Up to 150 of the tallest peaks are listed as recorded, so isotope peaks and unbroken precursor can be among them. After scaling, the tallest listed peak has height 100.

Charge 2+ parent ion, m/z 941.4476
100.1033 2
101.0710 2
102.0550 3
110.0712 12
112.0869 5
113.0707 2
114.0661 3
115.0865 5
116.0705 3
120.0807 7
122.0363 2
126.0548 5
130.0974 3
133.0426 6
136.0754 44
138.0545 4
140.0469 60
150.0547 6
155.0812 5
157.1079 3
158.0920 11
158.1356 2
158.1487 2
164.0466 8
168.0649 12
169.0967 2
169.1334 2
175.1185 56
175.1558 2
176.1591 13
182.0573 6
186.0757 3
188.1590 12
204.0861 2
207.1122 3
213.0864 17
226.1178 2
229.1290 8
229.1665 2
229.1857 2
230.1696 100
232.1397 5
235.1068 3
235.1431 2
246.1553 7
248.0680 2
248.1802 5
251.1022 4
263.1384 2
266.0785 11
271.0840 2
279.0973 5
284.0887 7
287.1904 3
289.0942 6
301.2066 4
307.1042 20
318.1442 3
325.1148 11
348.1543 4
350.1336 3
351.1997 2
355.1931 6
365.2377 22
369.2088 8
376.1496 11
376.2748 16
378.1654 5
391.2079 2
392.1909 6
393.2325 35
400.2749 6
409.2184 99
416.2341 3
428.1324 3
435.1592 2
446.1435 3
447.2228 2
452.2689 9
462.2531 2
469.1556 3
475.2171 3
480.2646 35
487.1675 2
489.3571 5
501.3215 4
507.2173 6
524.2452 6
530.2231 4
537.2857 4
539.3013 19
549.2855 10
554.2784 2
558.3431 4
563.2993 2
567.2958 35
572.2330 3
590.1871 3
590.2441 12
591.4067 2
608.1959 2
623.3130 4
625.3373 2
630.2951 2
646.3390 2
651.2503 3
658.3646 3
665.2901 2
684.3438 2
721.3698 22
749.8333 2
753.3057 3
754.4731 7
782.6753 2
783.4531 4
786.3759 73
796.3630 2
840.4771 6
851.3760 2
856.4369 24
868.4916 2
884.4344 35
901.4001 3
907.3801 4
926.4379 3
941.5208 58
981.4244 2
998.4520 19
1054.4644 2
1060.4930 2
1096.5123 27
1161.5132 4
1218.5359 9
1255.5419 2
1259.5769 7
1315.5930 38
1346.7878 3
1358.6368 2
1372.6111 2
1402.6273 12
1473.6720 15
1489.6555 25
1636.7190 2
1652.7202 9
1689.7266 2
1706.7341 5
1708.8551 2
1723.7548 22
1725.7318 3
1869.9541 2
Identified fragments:
m/z 175.1185: y1 +R
m/z 246.1553: y2 +A
m/z 409.2184: y3 +Y
m/z 524.2452: y4 +D
m/z 623.3130: y5 +V
m/z 786.3759: y6 +Y
m/z 901.4001: y7 +D
m/z 998.4520: y8 +P
m/z 1161.5132: y9 +Y
m/z 1218.5359: y10 +G
m/z 1315.5930: y11 +P
m/z 1402.6273: y12 +S
m/z 1489.6555: y13 +S
m/z 393.2325: b1 +(+229.16)-Y
m/z 480.2646: b2 +S
m/z 567.2958: b3 +S
m/z 721.3698: b5 +PG
m/z 884.4344: b6 +Y
m/z 1096.5123: b8 +PD
m/z 1259.5769: b9 +Y
m/z 1358.6368: b10 +V
m/z 1473.6720: b11 +D
m/z 1636.7190: b12 +Y
m/z 157.1079: y1-H2O
m/z 158.0920: y1-NH3
m/z 229.1290: y2-NH3
m/z 391.2079: y3-H2O
m/z 392.1909: y3-NH3
m/z 507.2173: y4-NH3
m/z 981.4244: y8-NH3
m/z 462.2531: b2-H2O
m/z 549.2855: b3-H2O
m/z 646.3390: b4-H2O
m/z 365.2377: a1
m/z 452.2689: a2
m/z 539.3013: a3
m/z 856.4369: a6
m/z 155.0812: int. PG
m/z 207.1122: int. YA-CO
m/z 213.0864: int. PD
m/z 235.1068: int. YA
m/z 235.1431: int. YV-CO
m/z 251.1022: int. DY-CO
m/z 263.1384: int. YV
m/z 279.0973: int. DY
m/z 318.1442: int. PGY
m/z 350.1336: int. DYA
m/z 376.1496: int. YPD
m/z 378.1654: int. DYV
m/z 475.2171: int. PDYV
m/z 530.2231: int. PGYPD
m/z 590.2441: int. PDYVD
m/z 753.3057: int. PDYVDY
m/z 112.0869: Imm-R-NH3
m/z 136.0754: Imm-Y
m/z 230.1696: cleaved tag
Best candidate: (+229.16)-YSSPGYPDYVDYAR
Probability: 99%
PTMs: a TMT 6/10/11-plex tag on the N-terminus
Molecular formula: C84[13C]4H121N18[15N]O27
Mass error: +1.2 ppm
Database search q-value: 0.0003
Stretches of unproven order: none

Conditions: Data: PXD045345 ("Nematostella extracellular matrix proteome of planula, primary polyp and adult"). The sample comes from Nematostella vectensis. Experimental condition: material: decellularized mesoglea (extracellular matrix). Digestion was done with trypsin. Recorded on Q Exactive.